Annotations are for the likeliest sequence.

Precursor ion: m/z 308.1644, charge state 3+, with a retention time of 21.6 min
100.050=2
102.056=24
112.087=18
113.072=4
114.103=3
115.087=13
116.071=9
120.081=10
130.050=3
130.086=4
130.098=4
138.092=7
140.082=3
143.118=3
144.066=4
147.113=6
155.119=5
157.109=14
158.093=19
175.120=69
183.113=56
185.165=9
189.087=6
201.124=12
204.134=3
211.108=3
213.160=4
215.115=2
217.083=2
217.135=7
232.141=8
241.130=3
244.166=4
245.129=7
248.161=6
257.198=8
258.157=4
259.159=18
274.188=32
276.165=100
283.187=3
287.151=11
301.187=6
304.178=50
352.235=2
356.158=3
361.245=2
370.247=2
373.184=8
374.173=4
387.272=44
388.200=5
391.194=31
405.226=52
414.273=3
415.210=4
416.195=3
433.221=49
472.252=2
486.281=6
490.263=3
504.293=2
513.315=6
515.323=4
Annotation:
276.165	y(2)
175.120	y(1)
405.226	a(3)
304.178	b(2)
433.221	b(3)
391.194	y(3)
102.056	immonium E
158.093	y(1)-NH3
112.087	immonium R-NH3
157.109	y(1)-H2O
287.151	b(2)-NH3
120.081	immonium F
373.184	y(3)-H2O
189.087	int(DT-CO)
415.210	b(3)-H2O
258.157	y(2)-H2O
416.195	b(3)-NH3
490.263	y(4)
217.083	int(DT)
472.252	y(4)-H2O
Proposed peptide: RFEVDTR [almost certain]
Monoisotopic mass: 921.4668 Da
Mass error: +4.9 ppm
Explained intensity: 58%
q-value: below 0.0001
Source protein: NAD-dependent epimerase/dehydratase domain-containing protein (HMPREF9195_00877, A0AA87NRU9)
Residues: 159-165
Observed mass: 921.471 Da
Order not shown by the fragments: R1-F2

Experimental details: Sample details: material: cell pellet. The digesting enzyme was trypsin. Spectrometer: Q Exactive.